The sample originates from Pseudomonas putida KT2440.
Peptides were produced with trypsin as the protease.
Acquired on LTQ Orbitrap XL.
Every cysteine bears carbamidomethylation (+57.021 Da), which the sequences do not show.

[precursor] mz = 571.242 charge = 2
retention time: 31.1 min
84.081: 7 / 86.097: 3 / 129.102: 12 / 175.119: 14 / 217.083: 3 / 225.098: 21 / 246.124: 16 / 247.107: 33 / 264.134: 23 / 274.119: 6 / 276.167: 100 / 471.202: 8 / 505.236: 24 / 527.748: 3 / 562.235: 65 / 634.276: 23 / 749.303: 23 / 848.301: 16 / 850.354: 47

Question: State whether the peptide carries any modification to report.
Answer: No modification to report.

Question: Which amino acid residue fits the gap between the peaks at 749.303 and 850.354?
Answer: The separation is 101.051, consistent with threonine (T) at residue mass 101.048.

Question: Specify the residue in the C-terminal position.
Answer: It is arginine (R).

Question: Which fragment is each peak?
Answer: 175.119 is y1, 276.167 is y2, 505.236 is y4, 634.276 is y5, 749.303 is y6, 850.354 is y7, 274.119 is b2-H2O, 848.301 is b7-H2O, 264.134 is a2, 562.235 is p-H2O++, 217.083 is int. TD

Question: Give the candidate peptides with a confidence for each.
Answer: QYTDENDTR, probability 99%

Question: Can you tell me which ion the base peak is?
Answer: At m/z 276.167 the ion is y2, which denotes the last 2 residues (TR), charge 1+.

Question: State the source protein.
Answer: NADH-quinone oxidoreductase subunit G (nuoG, Q88FH2), residues 52 to 60.

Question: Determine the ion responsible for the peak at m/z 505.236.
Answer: m/z: 505.236 | Ion: y4 | Description: the last 4 residues (NDTR), charge 1+

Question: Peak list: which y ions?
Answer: y1, y2, y4, y5, y6 and y7.